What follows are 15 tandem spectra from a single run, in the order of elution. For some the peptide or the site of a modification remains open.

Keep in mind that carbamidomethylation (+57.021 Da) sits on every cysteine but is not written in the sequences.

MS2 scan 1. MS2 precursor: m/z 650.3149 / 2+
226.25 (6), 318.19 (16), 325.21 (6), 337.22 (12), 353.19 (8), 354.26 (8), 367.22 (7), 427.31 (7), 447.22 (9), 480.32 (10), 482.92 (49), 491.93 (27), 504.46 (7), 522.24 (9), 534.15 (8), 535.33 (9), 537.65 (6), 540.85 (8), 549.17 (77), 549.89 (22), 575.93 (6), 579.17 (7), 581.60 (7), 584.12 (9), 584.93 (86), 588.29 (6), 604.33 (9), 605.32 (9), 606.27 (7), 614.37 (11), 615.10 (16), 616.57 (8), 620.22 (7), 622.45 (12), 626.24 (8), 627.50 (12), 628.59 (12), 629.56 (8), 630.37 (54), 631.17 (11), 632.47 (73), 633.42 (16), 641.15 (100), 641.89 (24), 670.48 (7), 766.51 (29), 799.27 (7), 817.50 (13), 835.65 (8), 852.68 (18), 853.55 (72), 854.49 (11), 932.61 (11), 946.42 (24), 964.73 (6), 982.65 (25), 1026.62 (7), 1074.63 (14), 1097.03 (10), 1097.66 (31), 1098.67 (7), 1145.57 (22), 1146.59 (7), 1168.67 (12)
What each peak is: 226.25 -> y2 +AK[Label:13C(6)15N(2)] | 354.26 -> y3 +Q | 630.37 -> y5 +FE | 766.51 -> y6 +K[Label:13C(6)15N(2)] | 853.55 -> y7 +S | 427.31 -> y7(2+) | 982.65 -> y8 +E | 491.93 -> y8(2+) | 1097.66 -> y9 +D | 549.17 -> y9(2+) | 1168.67 -> y10 +A | 584.93 -> y10(2+) | 318.19 -> b3 +MAD | 447.22 -> b4 +E | 534.15 -> b5 +S | 670.48 -> b6 +K[Label:13C(6)15N(2)] | 817.50 -> b7 +F | 946.42 -> b8 +E | 1074.63 -> b9 +Q | 1145.57 -> b10 +A | 337.22 -> y3-NH3 | 482.92 -> y8-H2O(2+) | 575.93 -> y10-H2O(2+) | 641.15 -> prec-H2O(2+) | 631.17 -> y5 13C | 854.49 -> y7 13C | 1098.67 -> y9 13C | 1146.59 -> b10 13C
Best match: MADESK[Label:13C(6)15N(2)]FEQAK[Label:13C(6)15N(2)], probability 99%
Calculated monoisotopic mass: 1298.6148 Da
Precursor neutral mass: 1298.615 Da

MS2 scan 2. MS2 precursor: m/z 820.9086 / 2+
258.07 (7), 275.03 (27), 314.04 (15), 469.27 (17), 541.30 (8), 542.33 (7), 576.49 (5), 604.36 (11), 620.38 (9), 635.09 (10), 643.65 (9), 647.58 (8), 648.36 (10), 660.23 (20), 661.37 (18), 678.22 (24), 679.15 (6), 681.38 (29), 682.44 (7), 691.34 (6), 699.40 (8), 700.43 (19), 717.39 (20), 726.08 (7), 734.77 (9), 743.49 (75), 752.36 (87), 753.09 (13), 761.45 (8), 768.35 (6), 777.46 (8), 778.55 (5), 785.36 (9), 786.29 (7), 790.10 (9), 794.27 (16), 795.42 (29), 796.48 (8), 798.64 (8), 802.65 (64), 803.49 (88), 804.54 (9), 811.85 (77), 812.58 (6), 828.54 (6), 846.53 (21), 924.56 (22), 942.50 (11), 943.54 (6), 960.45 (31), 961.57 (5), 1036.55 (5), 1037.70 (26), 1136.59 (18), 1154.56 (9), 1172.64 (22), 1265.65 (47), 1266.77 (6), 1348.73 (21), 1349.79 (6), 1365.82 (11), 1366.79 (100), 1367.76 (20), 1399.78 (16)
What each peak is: 469.27 -> y4 | 681.38 -> y6 +PD | 795.42 -> y7 +N | 924.56 -> y8 +E | 1136.59 -> y10 +VL | 1265.65 -> y11 +E | 1366.79 -> y12 +T | 752.36 -> y13(2+) +H | 275.03 -> b2 +HH | 604.36 -> b5 +TEV | 717.39 -> b6 +L | 846.53 -> b7 +E | 960.45 -> b8 +N | 1172.64 -> b10 +PD | 1399.78 -> b12 +NI | 777.46 -> y7-H2O | 1348.73 -> y12-H2O | 743.49 -> y13-H2O(2+) | 258.07 -> b2-NH3 | 699.40 -> b6-H2O | 828.54 -> b7-H2O | 942.50 -> b8-H2O | 1154.56 -> b10-H2O | 700.43 -> b12(2+) or b6-NH3 | 811.85 -> prec-H2O(2+) | 682.44 -> y6 13C | 796.48 -> y7 13C | 961.57 -> b8 13C | 1266.77 -> y11 13C | 1349.79 -> y12-H2O 13C | 1367.76 -> y12 13C
Best match: HHTEVLENPDNISK[Label:13C(6)15N(2)], probability 99%
Calculated monoisotopic mass: 1639.8045 Da
Precursor neutral mass: 1639.803 Da

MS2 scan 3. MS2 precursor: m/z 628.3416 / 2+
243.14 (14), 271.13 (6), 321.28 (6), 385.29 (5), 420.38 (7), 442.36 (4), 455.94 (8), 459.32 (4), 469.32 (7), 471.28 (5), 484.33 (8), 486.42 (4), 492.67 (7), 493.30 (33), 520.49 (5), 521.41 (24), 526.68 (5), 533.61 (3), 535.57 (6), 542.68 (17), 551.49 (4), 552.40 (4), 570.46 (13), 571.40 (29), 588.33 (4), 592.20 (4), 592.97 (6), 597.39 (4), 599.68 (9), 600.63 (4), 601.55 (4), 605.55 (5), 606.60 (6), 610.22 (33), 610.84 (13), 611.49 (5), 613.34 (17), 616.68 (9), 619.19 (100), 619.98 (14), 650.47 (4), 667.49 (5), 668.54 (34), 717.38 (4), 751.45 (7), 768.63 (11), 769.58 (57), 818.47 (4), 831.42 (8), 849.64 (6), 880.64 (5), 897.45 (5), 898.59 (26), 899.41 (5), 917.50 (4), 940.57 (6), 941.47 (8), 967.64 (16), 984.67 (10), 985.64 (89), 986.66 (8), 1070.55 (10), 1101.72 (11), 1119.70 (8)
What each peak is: 321.28 -> y2 +R[Label:13C(6)15N(4)]K[Label:13C(6)15N(2)] | 420.38 -> y3 +V | 521.41 -> y4 +T | 668.54 -> y5 +F | 769.58 -> y6 +T | 385.29 -> y6(2+) | 898.59 -> y7 +E | 985.64 -> y8 +S | 493.30 -> y8(2+) | 571.40 -> y10(2+) +GV | 271.13 -> b4 | 588.33 -> b7 +SET | 1101.72 -> b11 | 650.47 -> y5-H2O | 751.45 -> y6-H2O | 880.64 -> y7-H2O | 967.64 -> y8-H2O | 469.32 -> b6-H2O | 570.46 -> b7-H2O | 717.38 -> b8-H2O | 818.47 -> b9-H2O | 917.50 -> b10-H2O | 243.14 -> a4 | 459.32 -> a6 | 619.19 -> prec-H2O(2+) | 899.41 -> y7 13C | 986.66 -> y8 13C
Best match: GGGVSETFTVR[Label:13C(6)15N(4)]K[Label:13C(6)15N(2)], probability 99%
Calculated monoisotopic mass: 1254.6687 Da
Precursor neutral mass: 1254.669 Da

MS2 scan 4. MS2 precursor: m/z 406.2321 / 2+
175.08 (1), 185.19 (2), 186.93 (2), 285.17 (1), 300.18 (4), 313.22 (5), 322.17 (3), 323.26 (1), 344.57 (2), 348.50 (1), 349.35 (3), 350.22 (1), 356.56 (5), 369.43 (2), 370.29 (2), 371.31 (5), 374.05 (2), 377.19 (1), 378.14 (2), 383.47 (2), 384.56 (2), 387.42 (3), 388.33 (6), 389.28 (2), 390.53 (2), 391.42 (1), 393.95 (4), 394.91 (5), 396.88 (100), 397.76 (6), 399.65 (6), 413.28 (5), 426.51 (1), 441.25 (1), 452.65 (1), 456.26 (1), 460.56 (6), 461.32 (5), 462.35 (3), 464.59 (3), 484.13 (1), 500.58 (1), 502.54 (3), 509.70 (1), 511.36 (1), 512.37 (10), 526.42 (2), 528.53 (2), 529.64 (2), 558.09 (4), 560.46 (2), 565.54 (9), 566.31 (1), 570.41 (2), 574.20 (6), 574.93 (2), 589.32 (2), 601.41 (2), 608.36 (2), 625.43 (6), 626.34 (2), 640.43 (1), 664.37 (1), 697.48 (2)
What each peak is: 413.28 -> y3 +IDR[Label:13C(6)15N(4)] | 625.43 -> y5 +IV | 313.22 -> y5(2+) | 371.31 -> a4 | 512.37 -> y4 or b5 | 396.88 -> prec-H2O(2+) | 626.34 -> y5 13C
Best match: GEIVIDR[Label:13C(6)15N(4)], probability 98%
Calculated monoisotopic mass: 810.4475 Da
Precursor neutral mass: 810.450 Da

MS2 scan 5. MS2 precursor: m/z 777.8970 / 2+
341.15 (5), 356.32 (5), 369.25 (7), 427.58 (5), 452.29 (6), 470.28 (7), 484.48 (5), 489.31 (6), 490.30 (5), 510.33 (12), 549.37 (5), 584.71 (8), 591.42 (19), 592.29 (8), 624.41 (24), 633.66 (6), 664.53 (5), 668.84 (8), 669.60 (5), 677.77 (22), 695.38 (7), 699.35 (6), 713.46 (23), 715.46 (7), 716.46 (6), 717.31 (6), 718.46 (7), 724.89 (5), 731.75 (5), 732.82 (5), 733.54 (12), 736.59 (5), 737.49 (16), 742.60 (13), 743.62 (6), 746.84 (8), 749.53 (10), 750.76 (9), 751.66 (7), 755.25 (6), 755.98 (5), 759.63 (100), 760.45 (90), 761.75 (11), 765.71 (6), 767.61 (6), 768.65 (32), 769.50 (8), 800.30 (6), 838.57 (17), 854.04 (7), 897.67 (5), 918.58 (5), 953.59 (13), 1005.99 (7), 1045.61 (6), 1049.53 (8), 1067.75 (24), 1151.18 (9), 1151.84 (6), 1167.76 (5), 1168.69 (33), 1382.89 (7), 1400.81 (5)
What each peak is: 510.33 -> y4 | 624.41 -> y5 +N | 737.49 -> y6 +L | 838.57 -> y7 +T | 953.59 -> y8 +D | 1067.75 -> y9 +N | 1168.69 -> y10 +T | 713.46 -> y13(2+) +ASV | 1045.61 -> b10 | 1400.81 -> b13 +NQI | 1049.53 -> y9-H2O | 369.25 -> b4-H2O | 470.28 -> b5-H2O | 699.35 -> b7-H2O | 768.65 -> prec-H2O(2+)
Best match: EASVTNDTLNNQIK[Label:13C(6)15N(2)], probability 99%
Calculated monoisotopic mass: 1553.7777 Da
Precursor neutral mass: 1553.779 Da

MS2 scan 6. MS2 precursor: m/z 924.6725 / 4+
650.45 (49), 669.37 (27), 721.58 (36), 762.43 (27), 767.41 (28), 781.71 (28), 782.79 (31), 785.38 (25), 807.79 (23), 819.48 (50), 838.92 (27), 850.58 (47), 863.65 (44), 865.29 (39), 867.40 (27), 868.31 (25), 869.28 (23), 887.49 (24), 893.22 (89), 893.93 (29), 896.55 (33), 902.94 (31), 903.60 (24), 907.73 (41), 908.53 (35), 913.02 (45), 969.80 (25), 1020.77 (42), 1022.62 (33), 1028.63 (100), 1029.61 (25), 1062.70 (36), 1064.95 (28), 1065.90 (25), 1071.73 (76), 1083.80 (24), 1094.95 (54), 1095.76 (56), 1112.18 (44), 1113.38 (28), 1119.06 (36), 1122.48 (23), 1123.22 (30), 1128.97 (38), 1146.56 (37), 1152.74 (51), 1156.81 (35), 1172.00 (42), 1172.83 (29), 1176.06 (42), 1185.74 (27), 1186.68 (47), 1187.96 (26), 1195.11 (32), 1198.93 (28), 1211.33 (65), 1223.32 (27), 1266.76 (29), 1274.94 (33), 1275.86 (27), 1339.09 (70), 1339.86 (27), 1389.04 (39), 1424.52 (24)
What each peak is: 650.45 -> y6 | 721.58 -> y7 +A | 850.58 -> y8 +E | 1020.77 -> y10 +VA | 1064.95 -> y20(2+) | 1122.48 -> y21(2+) +D | 1172.00 -> y22(2+) +V | 781.71 -> y22(3+) | 838.92 -> y24(3+) +AT | 1094.95 -> y31(3+) | 807.79 -> b23(3+) | 1274.94 -> b24(2+) +Q | 903.60 -> y9-H2O
Best match: NDNAAETSNK[Label:13C(6)15N(2)]EATVDAEAQHDAEQQVAEAHAEASK[Label:13C(6)15N(2)], probability 75%
Precursor neutral mass: 3694.661 Da

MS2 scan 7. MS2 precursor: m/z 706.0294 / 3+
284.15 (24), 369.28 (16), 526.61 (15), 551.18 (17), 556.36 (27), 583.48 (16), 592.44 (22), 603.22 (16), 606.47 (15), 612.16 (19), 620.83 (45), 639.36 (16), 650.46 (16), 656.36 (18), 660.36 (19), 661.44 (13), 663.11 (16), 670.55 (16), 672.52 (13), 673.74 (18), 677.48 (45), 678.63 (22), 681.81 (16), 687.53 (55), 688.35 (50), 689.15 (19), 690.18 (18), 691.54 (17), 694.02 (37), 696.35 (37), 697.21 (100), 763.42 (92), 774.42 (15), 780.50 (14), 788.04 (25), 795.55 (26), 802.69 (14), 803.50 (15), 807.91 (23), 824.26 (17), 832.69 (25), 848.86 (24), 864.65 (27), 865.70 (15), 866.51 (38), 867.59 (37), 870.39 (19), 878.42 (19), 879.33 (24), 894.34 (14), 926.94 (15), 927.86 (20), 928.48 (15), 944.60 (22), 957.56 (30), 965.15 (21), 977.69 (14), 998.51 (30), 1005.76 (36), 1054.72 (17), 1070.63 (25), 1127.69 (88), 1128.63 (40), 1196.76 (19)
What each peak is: 1054.72 -> y8 | 592.44 -> y9(2+) +E | 620.83 -> y10(2+) +G | 556.36 -> b7 | 639.36 -> b14(2+) | 696.35 -> b15(2+) +L
Best match: LGGGIGTR[Label:13C(6)15N(4)]GPGETNLEMDR[Label:13C(6)15N(4)]R[Label:13C(6)15N(4)], probability 25%; else IQQADYTFASLDIFNELK, probability 5%
Precursor neutral mass: 2115.066 Da

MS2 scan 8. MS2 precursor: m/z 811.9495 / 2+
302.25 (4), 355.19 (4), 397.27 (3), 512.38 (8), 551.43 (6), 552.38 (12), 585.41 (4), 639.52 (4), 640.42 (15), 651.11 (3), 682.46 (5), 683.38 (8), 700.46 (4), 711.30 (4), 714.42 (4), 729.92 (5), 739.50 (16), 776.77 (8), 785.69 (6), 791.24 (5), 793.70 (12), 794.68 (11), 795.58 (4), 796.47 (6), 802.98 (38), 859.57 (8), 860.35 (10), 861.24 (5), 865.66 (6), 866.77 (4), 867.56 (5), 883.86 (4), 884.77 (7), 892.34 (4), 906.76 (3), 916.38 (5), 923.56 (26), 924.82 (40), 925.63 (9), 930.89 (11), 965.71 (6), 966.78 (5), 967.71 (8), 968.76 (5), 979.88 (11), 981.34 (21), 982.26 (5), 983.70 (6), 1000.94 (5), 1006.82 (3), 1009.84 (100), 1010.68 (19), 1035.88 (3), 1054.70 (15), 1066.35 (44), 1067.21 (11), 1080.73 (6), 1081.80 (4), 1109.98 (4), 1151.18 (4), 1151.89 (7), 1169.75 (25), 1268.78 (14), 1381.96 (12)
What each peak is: 397.27 -> y3 +LEK[Label:13C(6)15N(2)] | 512.38 -> y4 +D | 640.42 -> y5 +Q | 739.50 -> y6 +V | 923.56 -> y8 +IA | 1054.70 -> y9 +M | 1169.75 -> y10 +D | 585.41 -> y10(2+) | 1268.78 -> y11 +V | 1381.96 -> y12 +L | 355.19 -> b3 +QLL | 700.46 -> b6 +VDM | 983.70 -> b9 +IAV | 551.43 -> b5-H2O | 552.38 -> b5-NH3 | 682.46 -> b6-H2O | 683.38 -> b6-NH3 | 796.47 -> b7-NH3 | 867.56 -> b8-NH3 | 965.71 -> b9-H2O | 802.98 -> prec-H2O(2+)
Best match: QLLVDMIAVQDLEK[Label:13C(6)15N(2)], probability 99%
Calculated monoisotopic mass: 1621.8840 Da
Precursor neutral mass: 1621.884 Da

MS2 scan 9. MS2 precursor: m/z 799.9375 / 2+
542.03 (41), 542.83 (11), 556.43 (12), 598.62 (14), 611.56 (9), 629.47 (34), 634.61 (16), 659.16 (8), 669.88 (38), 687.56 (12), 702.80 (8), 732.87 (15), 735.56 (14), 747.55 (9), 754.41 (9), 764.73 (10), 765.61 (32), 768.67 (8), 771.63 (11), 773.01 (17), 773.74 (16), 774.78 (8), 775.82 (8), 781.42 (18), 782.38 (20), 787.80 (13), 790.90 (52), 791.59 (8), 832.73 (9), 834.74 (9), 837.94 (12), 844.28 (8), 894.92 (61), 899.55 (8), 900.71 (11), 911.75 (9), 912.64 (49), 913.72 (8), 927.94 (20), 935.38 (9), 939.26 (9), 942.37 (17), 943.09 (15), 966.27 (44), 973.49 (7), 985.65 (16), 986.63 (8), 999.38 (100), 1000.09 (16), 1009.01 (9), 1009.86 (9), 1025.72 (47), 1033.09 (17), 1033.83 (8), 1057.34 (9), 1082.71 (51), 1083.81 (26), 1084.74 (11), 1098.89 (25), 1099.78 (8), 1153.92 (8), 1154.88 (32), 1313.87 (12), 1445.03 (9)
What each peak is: 629.47 -> y5 | 765.61 -> y6 +K[Label:13C(6)15N(2)] | 912.64 -> y7 +F | 1025.72 -> y8 +L | 1154.88 -> y9 +E | 634.61 -> y10(2+) +L | 669.88 -> y11(2+) +A | 735.56 -> y12(2+) +M | 687.56 -> b6 | 1313.87 -> b11 | 556.43 -> b5-H2O | 790.90 -> prec-H2O(2+) | 913.72 -> y7 13C
Best match: EMALELFK[Label:13C(6)15N(2)]PFVMK[Label:13C(6)15N(2)], probability 99%
Calculated monoisotopic mass: 1597.8583 Da
Precursor neutral mass: 1597.860 Da

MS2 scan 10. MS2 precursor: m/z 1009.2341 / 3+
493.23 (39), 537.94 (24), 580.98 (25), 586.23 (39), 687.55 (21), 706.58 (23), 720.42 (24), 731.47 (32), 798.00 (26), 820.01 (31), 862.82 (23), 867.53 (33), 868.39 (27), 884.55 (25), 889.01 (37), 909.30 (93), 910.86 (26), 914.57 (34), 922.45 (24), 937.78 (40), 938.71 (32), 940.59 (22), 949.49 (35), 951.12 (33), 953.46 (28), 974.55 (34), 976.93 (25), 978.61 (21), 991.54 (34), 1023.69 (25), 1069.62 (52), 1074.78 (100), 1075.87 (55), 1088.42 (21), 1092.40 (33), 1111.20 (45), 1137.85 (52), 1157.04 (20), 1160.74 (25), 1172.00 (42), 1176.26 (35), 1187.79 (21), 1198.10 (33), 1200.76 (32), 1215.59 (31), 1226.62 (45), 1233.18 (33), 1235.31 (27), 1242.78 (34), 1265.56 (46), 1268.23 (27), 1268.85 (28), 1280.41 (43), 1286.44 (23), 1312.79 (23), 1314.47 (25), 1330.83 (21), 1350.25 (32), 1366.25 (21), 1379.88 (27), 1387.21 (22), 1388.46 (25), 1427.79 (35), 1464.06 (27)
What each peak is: 706.58 -> y7 | 1074.78 -> y11 | 537.94 -> y11(2+) | 1187.79 -> y12 +L | 687.55 -> y14(2+) +VS | 1198.10 -> y24(2+) | 1226.62 -> b12 | 976.93 -> b19(2+) | 1160.74 -> b23(2+) | 1379.88 -> b28(2+) | 1075.87 -> y11 13C
Best match: SEGMILSAEK[Label:13C(6)15N(2)]DGVLTLVSLPSAIPNGAVIK[Label:13C(6)15N(2)], probability 55%
Precursor neutral mass: 3024.680 Da

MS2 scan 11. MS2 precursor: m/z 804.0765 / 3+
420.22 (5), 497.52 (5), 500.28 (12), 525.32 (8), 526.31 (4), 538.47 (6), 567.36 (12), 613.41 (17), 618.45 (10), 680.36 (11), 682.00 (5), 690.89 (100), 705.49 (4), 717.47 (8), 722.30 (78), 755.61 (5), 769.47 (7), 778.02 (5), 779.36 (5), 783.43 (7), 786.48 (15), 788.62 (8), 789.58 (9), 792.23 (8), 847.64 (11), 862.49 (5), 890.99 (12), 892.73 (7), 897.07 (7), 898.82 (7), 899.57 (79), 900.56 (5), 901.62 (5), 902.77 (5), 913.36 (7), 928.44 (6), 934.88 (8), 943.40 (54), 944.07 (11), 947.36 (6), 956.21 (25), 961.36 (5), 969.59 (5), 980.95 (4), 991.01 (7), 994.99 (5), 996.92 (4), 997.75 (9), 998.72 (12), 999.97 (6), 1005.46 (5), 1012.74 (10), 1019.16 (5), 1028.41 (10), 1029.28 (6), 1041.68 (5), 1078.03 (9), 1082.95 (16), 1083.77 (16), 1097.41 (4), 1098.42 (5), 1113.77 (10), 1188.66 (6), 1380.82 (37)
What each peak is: 769.47 -> y7 | 786.48 -> y13(2+) | 899.57 -> y15(2+) +PE | 956.21 -> y16(2+) +I | 500.28 -> b5 | 613.41 -> b6 +I | 618.45 -> b11(2+) | 1113.77 -> b20(2+) | 567.36 -> y5-NH3 | 680.36 -> y6-H2O | 1380.82 -> b12-H2O | 690.89 -> b12-H2O(2+) | 1012.74 -> y17(2+) or y9
Best match: AAMLLIPEPWLYNEANDANVR[Label:13C(6)15N(4)], probability 75%
Precursor neutral mass: 2409.208 Da

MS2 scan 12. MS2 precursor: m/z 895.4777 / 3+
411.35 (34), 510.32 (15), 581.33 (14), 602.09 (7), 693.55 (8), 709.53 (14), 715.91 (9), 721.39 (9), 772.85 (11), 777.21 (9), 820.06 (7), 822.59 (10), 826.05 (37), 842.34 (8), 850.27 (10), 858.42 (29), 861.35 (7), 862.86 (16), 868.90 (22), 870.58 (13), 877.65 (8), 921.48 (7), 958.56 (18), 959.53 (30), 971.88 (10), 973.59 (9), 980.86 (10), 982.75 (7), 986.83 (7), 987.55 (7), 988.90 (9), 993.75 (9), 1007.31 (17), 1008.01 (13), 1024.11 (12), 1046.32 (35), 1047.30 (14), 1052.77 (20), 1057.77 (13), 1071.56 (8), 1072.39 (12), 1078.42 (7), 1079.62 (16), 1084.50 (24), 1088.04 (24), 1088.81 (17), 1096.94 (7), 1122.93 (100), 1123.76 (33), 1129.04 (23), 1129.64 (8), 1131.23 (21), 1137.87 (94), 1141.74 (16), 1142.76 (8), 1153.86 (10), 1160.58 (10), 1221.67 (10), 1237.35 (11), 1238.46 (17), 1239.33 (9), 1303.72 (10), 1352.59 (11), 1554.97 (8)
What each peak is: 411.35 -> y3 +PER[Label:13C(6)15N(4)] | 510.32 -> y4 +V | 581.33 -> y5 +A | 709.53 -> y6 +Q | 822.59 -> y7 +I | 1084.50 -> y9 +DF | 1141.74 -> y10 +G | 777.21 -> y14(2+) | 982.75 -> y17(2+) +PQW | 1046.32 -> y18(2+) +Q | 862.86 -> y22(3+) | 721.39 -> b6 | 715.91 -> b12(2+) | 772.85 -> b13(2+) +L | 858.42 -> b15(2+) +GD | 988.90 -> b17(2+) +FI | 1052.77 -> b18(2+) +Q | 1088.04 -> b19(2+) +A | 1137.87 -> b20(2+) +V | 693.55 -> a6 | 1142.76 -> y10 13C
Best match: VK[Label:13C(6)15N(2)]LEDQPQWINALGDFIQAVPER[Label:13C(6)15N(4)], probability 50%; else VK[Label:13C(6)15N(2)]LEDQPQWLNALGDFIQAVPER[Label:13C(6)15N(4)], probability 50%
Precursor neutral mass: 2683.411 Da

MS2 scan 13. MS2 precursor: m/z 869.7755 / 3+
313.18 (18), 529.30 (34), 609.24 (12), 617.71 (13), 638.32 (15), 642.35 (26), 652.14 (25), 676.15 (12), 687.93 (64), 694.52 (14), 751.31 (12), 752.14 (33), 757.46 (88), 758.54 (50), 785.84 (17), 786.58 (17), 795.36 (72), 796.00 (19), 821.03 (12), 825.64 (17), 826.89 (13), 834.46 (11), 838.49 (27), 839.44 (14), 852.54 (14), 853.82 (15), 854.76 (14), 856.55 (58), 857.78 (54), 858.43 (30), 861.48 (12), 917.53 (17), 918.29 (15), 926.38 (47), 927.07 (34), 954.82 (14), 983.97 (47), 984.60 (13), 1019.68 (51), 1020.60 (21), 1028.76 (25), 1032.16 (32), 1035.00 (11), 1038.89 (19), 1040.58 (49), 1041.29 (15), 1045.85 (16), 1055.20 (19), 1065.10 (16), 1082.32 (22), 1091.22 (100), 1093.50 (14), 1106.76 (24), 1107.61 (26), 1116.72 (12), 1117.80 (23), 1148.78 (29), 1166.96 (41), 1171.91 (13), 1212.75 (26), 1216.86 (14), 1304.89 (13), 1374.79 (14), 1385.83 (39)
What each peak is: 313.18 -> y2 +QR[Label:13C(6)15N(4)] | 529.30 -> y4 +TD | 642.35 -> y5 +L | 757.46 -> y6 +D | 856.55 -> y7 +V | 1019.68 -> y8 +Y | 1116.72 -> b11 | 652.14 -> b12(2+) +W | 795.36 -> b15(2+) +AQS | 926.38 -> b17(2+) +YV | 983.97 -> b18(2+) +D | 838.49 -> y7-H2O | 758.54 -> y6 13C | 839.44 -> y7-H2O 13C | 1020.60 -> y8 13C
Best match: ALAEALHPIEAWAQSYVDLTDQR[Label:13C(6)15N(4)], probability 99%
Calculated monoisotopic mass: 2606.3004 Da
Precursor neutral mass: 2606.305 Da

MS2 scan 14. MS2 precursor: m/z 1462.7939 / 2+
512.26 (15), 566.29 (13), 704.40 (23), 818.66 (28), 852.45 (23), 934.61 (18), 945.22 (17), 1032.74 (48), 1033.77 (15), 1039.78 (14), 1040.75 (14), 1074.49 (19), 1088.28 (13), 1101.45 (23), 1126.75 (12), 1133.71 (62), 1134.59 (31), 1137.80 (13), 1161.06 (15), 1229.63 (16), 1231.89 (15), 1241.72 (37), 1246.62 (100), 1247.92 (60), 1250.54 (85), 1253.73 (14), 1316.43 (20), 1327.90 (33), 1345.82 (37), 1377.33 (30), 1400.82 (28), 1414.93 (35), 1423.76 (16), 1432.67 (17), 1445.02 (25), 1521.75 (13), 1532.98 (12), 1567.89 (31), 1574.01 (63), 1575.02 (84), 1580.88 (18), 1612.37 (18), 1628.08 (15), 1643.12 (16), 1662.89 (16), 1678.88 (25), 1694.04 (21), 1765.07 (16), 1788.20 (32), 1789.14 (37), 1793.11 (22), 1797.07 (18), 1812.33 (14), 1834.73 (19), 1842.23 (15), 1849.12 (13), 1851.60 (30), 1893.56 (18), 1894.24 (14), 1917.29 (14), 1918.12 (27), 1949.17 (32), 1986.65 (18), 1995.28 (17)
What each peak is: 704.40 -> y6 | 818.66 -> y7 +N | 1032.74 -> y9 +TL | 1133.71 -> y10 +T | 1246.62 -> y11 +L | 1345.82 -> y12 +V | 1574.01 -> y14 +NN | 1788.20 -> y16 +TI | 1917.29 -> y17 +E | 1250.54 -> y23(2+) | 1137.80 -> b11 | 1678.88 -> b16 | 1033.77 -> y9 13C | 1134.59 -> y10 13C | 1789.14 -> y16 13C
Best match: LVNVPALSDVETINNVLTTLNADVTYK[Label:13C(6)15N(2)], probability 90%
Calculated monoisotopic mass: 2923.5634 Da
Precursor neutral mass: 2923.573 Da

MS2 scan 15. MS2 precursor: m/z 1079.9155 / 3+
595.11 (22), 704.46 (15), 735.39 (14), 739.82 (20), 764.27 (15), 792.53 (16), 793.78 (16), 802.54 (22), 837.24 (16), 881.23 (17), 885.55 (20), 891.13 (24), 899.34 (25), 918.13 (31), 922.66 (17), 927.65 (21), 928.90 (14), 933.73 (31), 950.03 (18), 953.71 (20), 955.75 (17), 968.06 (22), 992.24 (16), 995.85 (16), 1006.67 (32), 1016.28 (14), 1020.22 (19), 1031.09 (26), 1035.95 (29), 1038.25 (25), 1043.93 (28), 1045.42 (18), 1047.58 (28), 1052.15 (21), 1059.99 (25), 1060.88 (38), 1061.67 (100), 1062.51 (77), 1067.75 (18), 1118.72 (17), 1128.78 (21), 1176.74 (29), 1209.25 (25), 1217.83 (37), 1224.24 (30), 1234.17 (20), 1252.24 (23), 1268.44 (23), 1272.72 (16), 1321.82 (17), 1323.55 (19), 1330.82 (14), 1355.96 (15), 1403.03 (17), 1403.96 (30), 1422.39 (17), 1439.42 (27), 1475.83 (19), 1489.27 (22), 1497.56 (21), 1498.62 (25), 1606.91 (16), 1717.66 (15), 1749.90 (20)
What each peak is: none made
Best match: no confident match
Precursor neutral mass: 3236.725 Da

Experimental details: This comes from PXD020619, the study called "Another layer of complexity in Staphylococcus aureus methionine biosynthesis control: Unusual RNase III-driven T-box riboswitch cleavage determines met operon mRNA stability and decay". In terms of species, the sample is from Staphylococcus aureus subsp. aureus str. Newman. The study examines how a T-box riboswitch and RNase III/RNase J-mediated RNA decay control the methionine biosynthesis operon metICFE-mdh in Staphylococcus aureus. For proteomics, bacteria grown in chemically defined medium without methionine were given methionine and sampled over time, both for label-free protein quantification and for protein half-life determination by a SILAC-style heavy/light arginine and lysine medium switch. Digestion enzyme: trypsin. How were the ions fragmented? By CID. Fragment masses are of low resolution, good to about 0.5 m/z.